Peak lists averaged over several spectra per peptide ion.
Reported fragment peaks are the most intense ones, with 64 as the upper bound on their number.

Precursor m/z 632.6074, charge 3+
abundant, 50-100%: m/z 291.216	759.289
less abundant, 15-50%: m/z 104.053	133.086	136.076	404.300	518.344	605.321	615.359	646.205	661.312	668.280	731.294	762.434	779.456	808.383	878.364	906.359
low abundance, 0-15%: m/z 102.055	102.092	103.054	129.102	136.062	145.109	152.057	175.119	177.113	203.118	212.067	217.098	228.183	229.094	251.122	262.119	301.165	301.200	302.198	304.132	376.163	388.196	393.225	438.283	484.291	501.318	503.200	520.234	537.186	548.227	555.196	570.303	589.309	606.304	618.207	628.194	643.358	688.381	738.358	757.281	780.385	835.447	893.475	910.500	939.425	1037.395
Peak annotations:
| m/z | ion |
|---|---|
| 104.05 | M immonium |
| 145.11 | whole tag |
| 291.22 | y1 |
| 301.17 | b2-H3PO4 |
| 376.16 | internal-FNN |
| 404.30 | y2 |
| 501.32 | y3-NH3 |
| 518.34 | y3 |
| 615.36 | y4-NH3 |
| 628.19 | b4-H3PO4 |
| 762.43 | y5-NH3 |
| 779.46 | y5 |
| 893.48 | y6-NH3 |
| 910.50 | y6 |
Top hit: (itraq4)-SS(ph)S(ph)C(cam)LFMFNNIK(itraq4), 70% or (itraq4)-S(ph)SS(ph)C(cam)LFMFNNIK(itraq4), 25%
Positional isomers that this scan does not fully resolve.

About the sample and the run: The origin of the sample is Plasmodium falciparum. The technique used to fragment the peptides was HCD.